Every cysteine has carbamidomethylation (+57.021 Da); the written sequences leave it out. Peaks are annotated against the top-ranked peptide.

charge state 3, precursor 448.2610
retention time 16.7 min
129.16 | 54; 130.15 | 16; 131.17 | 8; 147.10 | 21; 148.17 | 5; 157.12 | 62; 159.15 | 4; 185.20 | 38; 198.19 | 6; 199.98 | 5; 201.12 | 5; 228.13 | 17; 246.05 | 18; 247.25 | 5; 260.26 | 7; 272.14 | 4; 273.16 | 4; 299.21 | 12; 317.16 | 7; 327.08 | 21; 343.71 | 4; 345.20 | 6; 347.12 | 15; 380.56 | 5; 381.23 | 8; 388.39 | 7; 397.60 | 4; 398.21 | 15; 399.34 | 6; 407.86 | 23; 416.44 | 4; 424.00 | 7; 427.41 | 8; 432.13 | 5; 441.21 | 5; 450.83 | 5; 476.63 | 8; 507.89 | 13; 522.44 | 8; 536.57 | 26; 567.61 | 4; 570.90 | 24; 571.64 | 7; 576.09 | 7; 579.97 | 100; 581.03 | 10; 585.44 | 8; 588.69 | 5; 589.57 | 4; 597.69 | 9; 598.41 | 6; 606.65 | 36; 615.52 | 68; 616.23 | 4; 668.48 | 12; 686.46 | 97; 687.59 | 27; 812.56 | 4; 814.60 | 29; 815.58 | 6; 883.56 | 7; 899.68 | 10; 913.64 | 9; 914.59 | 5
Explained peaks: y1 +K at 147.10, y2 +I at 260.26, y6 at 686.46, y6++ at 343.71, y7 +K at 814.60, y7++ at 407.86, y8 +V at 913.64, y9++ +T at 507.89, y10++ +G at 536.57, y11++ +S at 579.97, y12++ +A at 615.52, b2 +IA at 185.20, b3 +S at 272.14, y1-H2O at 129.16, y6-H2O at 668.48, y11-H2O++ at 570.90, a2 at 157.12, y6 M+1 at 687.59, y7 M+1 at 815.58, y8 M+1 at 914.59
Proposed sequence: IASGTVKPNQSIK, 99%
Calculated mass: 1341.7616 Da; Mass error: -0.3 ppm; Intensity explained: 63%; Bond coverage: 9 of 12; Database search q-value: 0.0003; Protein: Large ribosomal subunit assembly factor BipA (typA, A0A1S1P7R4); Position in protein: 224-236; Species: Methylorubrum extorquens; Precursor neutral mass: 1341.761 Da; Order not fixed by the main ion series: P8-S11

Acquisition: The sample is from Methylorubrum extorquens PA1. The sample: strain: PA1; material: bacterial cells. Digestion was done with trypsin. Recorded with HCD fragmentation (instrument: Orbitrap Fusion). Expect fragment mass errors of up to 0.5 m/z.